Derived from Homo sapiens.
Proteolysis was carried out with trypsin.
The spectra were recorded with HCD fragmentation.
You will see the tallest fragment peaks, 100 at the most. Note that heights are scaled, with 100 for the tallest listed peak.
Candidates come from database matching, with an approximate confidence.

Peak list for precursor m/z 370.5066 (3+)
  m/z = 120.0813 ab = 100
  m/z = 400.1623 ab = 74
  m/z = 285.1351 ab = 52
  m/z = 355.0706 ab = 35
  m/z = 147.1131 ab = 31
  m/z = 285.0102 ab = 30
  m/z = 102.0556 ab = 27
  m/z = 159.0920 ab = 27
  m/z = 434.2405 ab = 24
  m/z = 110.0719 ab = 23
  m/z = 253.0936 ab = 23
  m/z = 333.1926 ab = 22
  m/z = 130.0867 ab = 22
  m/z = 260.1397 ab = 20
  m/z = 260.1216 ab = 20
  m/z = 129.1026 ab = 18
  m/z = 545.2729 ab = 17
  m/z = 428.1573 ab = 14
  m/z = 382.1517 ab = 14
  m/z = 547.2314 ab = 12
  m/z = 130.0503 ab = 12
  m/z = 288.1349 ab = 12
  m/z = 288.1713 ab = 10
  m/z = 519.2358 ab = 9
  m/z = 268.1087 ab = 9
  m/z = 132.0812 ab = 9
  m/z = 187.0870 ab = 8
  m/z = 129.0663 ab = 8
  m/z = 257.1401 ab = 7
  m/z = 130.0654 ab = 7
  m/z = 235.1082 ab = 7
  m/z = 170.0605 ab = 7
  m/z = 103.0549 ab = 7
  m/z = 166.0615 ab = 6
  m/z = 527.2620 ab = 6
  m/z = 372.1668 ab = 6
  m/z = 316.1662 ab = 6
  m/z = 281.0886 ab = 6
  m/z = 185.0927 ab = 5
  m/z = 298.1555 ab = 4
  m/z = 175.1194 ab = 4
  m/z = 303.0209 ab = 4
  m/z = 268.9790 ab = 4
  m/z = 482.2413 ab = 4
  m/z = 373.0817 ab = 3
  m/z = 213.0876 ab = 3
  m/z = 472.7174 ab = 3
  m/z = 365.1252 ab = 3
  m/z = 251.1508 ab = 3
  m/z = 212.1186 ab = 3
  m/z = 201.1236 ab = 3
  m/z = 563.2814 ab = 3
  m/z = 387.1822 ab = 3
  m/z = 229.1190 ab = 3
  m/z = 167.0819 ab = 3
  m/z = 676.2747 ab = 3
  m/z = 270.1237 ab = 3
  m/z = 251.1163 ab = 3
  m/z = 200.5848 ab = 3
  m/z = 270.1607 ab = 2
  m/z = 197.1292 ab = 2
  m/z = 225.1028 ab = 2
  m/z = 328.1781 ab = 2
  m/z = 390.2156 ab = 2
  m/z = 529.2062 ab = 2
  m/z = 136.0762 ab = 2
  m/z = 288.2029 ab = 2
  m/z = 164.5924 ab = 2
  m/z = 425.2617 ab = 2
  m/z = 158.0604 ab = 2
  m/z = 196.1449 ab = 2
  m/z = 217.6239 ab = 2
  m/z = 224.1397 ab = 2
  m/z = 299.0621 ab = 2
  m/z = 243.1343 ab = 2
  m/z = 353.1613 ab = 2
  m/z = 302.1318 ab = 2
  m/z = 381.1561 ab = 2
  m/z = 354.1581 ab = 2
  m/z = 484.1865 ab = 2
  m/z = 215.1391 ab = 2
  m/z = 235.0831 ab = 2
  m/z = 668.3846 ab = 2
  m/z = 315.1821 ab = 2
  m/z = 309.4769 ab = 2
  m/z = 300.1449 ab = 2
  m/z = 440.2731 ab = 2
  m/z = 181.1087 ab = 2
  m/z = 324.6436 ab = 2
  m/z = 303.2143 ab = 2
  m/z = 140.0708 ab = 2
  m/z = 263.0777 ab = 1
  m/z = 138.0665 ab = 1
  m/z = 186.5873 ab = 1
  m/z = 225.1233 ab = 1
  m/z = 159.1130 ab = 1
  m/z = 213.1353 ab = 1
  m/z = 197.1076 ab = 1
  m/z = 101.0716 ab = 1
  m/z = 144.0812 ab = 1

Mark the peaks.
147.1131 = y1, 333.1926 = y2, 434.2405 = y3, 217.6239 = y3++, 563.2814 = y4, 285.1351 = b2, 400.1623 = b3, 200.5848 = b3++, 547.2314 = b4, 676.2747 = b5, 129.1026 = y1-H2O, 130.0867 = y1-NH3, 315.1821 = y2-H2O, 316.1662 = y2-NH3, 545.2729 = y4-H2O, 472.7174 = y7-H2O++, 382.1517 = b3-H2O, 257.1401 = a2, 372.1668 = a3, 519.2358 = a4, 253.0936 = HD internal, 260.1397 = TW-CO internal, 270.1237 = TW-H2O internal, 288.1349 = TW internal, 529.2062 = HDFE internal, 102.0556 = immonium E, 110.0719 = immonium H, 120.0813 = immonium F, 159.0920 = immonium W

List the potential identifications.
FHDFETWK, 99%

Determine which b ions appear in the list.
b2, b3, b4 and b5.